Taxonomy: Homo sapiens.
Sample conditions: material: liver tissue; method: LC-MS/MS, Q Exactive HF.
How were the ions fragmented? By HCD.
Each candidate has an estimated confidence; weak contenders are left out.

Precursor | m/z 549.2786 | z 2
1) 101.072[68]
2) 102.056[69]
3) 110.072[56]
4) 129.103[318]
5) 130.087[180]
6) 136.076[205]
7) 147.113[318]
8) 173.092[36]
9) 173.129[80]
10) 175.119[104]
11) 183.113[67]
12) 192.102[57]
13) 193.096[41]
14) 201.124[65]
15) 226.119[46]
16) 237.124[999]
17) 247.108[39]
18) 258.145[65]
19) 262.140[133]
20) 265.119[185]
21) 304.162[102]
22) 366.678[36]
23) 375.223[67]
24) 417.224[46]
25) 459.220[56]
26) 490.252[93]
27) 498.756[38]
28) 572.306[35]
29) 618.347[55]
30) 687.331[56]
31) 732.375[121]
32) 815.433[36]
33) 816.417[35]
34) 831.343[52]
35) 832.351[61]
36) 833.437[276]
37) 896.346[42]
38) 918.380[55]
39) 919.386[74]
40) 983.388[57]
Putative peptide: TYTNKDLDK
Confidence: 99%
Lower-ranked matches: none in contention
Modified residues: none
Elemental formula: C47H76N12O18
Explained intensity: 68%
Bond coverage: 7 of 8
Species: Homo sapiens
Annotation:
1) 101.072[68] <?>
2) 102.056[69] <?>
3) 110.072[56] <?>
4) 129.103[318] <y1-H2O+>
5) 130.087[180] <y1-NH3+>
6) 136.076[205] <Y immonium>
7) 147.113[318] <y1+>
8) 173.092[36] <?>
9) 173.129[80] <?>
10) 175.119[104] <?>
11) 183.113[67] <?>
12) 192.102[57] <?>
13) 193.096[41] <?>
14) 201.124[65] <?>
15) 226.119[46] <?>
16) 237.124[999] <a2+>
17) 247.108[39] <b2-H2O+>
18) 258.145[65] <?>
19) 262.140[133] <y2+>
20) 265.119[185] <b2+>
21) 304.162[102] <?>
22) 366.678[36] <?>
23) 375.223[67] <y3+>
24) 417.224[46] <y7++>
25) 459.220[56] <int(TNKD)>
26) 490.252[93] <y4+>
27) 498.756[38] <y8++>
28) 572.306[35] <?>
29) 618.347[55] <y5+>
30) 687.331[56] <?>
31) 732.375[121] <?>
32) 815.433[36] <y7-H2O+>
33) 816.417[35] <y7-NH3+>
34) 831.343[52] <?>
35) 832.351[61] <?>
36) 833.437[276] <y7+>
37) 896.346[42] <?>
38) 918.380[55] <?>
39) 919.386[74] <?>
40) 983.388[57] <?>